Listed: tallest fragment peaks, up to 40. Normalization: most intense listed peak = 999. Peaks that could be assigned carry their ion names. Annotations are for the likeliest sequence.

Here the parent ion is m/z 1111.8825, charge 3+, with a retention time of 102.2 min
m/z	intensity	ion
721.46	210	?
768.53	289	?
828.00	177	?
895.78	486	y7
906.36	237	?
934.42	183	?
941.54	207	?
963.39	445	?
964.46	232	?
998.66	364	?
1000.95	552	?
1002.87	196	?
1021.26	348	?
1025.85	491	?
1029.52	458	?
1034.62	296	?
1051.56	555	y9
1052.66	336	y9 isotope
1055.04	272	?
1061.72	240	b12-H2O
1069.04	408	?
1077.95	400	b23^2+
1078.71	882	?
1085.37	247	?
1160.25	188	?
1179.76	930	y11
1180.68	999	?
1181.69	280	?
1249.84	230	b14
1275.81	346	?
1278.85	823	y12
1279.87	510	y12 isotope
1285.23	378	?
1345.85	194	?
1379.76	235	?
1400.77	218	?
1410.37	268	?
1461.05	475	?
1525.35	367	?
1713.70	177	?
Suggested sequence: TGAAAAVATDHLAVEDASSM[+15.9949]GIVGAGVQSYTQLR 60%
Observed mass: 3332.626 Da

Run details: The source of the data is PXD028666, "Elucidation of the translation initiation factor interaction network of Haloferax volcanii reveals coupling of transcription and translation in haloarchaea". The sample derives from Haloferax volcanii. Recorded for this sample: material: cytoplasmic extract, nickel affinity eluate; extract: His6-tag co-affinity isolation, tryptic digest. The enzyme used for digestion was trypsin. The mass spectrometer used was LTQ Orbitrap Velos, with CID as the fragmentation method. MS2 resolution: low (0.5 m/z tolerance).